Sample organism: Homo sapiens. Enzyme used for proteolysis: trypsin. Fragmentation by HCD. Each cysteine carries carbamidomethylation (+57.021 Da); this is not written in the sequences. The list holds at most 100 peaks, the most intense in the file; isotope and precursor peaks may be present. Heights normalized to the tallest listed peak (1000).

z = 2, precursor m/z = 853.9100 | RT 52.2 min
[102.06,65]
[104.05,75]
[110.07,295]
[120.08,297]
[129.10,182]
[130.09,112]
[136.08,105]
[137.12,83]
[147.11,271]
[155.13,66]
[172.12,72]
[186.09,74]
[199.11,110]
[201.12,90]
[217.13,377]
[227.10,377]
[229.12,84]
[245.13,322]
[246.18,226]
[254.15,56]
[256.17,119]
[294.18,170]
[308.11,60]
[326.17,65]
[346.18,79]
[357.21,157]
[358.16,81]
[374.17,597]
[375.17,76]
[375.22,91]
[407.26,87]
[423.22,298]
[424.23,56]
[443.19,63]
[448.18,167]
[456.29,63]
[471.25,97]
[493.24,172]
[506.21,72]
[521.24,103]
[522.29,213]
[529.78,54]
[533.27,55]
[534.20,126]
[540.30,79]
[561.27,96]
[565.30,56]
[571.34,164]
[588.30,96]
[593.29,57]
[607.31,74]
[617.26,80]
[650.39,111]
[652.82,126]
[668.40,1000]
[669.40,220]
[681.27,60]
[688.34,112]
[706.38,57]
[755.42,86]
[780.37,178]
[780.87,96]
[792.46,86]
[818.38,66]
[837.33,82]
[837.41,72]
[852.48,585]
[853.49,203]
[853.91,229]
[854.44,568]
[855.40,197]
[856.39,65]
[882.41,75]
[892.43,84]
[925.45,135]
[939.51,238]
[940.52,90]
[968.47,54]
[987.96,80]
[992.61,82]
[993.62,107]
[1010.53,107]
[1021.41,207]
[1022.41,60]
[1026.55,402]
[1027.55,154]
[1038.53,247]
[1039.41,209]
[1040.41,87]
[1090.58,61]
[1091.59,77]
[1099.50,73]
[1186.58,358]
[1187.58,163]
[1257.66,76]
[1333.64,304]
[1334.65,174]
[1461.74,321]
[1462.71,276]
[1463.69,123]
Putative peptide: FPEFCSSPSPPVEVK (prob. 99%)
Modifications: only the fixed ones
Elemental formula: C78H115N17O24S
Monoisotopic mass: 1705.8022 Da
Error: +1.9 ppm
Matched intensity: 60%
Cleavages seen: 12 of 14
Protein: Integrator complex subunit 3 (INTS3, Q68E01)
Order not fixed by the main ion series: S7-P8, P11-V12
Fragment annotation:
y1 147.11
y2 246.18
y3 375.22
y5 571.34
y6 668.40
y7 755.42
y9 939.51
y10 1026.55
y11 1186.58
y12 1333.64
y14 2+ 780.37
b2 245.13
b3 374.17
b4 521.24
b5 681.27
b9 1039.41
y1-H2O 129.10
y1-NH3 130.09
y3-H2O 357.21
y6-H2O 650.39
b7-H2O 837.33
b9-H2O 1021.41
a2 217.13
a3 346.18
a4 493.24
precursor 2+ 853.91
PE-CO internal 199.11
VE-CO internal 201.12
PE internal 227.10
VE internal 229.12
PPV internal 294.18
FC internal 308.11
PVE internal 326.17
PPVE internal 423.22
PPVEV internal 522.29
PEFC internal 534.20
PSPPVE internal 607.31
E immonium 102.06
F immonium 120.08
b3 13C 375.17
PPVE internal 13C 424.23
y6 13C 669.40
y14 2+ 13C 780.87
y9 13C 940.52
b9-H2O 13C 1022.41
y10 13C 1027.55
b9 13C 1040.41
y11 13C 1187.58
y12 13C 1334.65